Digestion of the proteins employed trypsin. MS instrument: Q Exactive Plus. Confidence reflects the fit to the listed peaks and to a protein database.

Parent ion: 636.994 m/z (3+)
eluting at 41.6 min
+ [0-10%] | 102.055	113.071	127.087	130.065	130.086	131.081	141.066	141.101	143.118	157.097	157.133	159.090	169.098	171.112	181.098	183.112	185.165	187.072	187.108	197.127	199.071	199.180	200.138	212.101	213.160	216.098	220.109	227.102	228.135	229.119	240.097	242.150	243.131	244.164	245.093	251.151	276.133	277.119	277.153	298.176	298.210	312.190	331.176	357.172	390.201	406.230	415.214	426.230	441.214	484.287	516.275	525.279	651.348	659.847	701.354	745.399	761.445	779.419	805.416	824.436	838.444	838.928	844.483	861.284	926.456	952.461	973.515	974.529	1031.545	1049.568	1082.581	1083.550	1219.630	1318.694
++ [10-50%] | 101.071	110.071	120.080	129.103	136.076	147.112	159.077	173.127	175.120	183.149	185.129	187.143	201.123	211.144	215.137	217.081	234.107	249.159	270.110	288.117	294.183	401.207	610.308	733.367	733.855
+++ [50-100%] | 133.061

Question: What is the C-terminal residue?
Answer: The residue is asparagine (N).

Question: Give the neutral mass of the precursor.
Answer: In daltons, 1907.960, from (m/z − 1.00728) × 3.

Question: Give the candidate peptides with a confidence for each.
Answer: ASELLHQFGVHVM[Oxidation]PLTN (confidence 99%)

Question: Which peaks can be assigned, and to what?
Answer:
133.061 → y1
234.107 → y2
159.077 → b2
288.117 → b3
401.207 → b4
651.348 → b6
779.419 → b7
390.201 → b7²⁺
926.456 → b8
1082.581 → b10
1219.630 → b11
610.308 → b11²⁺
1318.694 → b12
659.847 → b12²⁺
733.367 → b13²⁺
838.444 → b15²⁺
216.098 → y2-H2O
217.081 → y2-NH3
426.230 → y4-H2O
141.066 → b2-H2O
270.110 → b3-H2O
131.081 → a2
129.103 → int(GV-CO)
157.097 → int(GV)
183.149 → int(PL-CO)
211.144 → int(PL)
251.151 → int(LH)
276.133 → int(QF)
294.183 → int(PLT-H2O)
312.190 → int(PLT)
101.071 → imm Q
102.055 → imm E
110.071 → imm H
120.080 → imm F

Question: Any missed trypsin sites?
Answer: No missed cleavages.

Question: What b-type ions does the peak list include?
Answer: b2, b3, b4, b6, b7, b8, b10, b11, b12, b13 and b15.

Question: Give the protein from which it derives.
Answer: Jacalin-related lectin 33 (JAL33, O04311), residues 284 to 300.

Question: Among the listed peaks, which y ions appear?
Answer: y1 and y2.